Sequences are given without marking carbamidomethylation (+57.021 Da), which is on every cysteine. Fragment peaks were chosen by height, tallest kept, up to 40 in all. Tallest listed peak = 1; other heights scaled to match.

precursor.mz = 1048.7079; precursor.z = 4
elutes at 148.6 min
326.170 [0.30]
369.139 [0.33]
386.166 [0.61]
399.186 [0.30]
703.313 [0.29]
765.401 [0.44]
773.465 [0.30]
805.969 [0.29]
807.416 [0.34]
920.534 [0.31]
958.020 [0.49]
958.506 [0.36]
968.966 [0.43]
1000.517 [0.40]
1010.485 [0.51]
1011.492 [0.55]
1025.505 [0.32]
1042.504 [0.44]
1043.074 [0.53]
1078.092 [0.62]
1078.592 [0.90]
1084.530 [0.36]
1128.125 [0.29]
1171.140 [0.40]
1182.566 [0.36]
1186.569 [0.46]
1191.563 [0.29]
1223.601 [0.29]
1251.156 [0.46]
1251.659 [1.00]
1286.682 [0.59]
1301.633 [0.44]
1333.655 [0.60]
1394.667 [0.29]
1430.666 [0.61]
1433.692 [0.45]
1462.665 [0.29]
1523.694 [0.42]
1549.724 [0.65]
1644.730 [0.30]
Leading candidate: DSTLIM[Oxidation]QLLRDNLTLWTSDHACEEGEGGEGGEEQQEQ
Match probability: 60%
Fragment matches:
y3-H2O: 386.166
b4-H2O: 399.186
b13²⁺: 765.401
b14-NH3²⁺: 807.416
b29²⁺: 1644.730

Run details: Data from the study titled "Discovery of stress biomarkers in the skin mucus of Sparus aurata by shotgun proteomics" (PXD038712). Taxon: Sparus aurata. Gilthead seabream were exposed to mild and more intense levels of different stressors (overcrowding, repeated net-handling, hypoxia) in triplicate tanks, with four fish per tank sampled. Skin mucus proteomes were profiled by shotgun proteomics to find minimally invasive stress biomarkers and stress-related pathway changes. Conditions of this sample: material: skin mucus; treatment: hypoxia. Enzyme used for proteolysis: trypsin. Spectra were acquired on Q Exactive.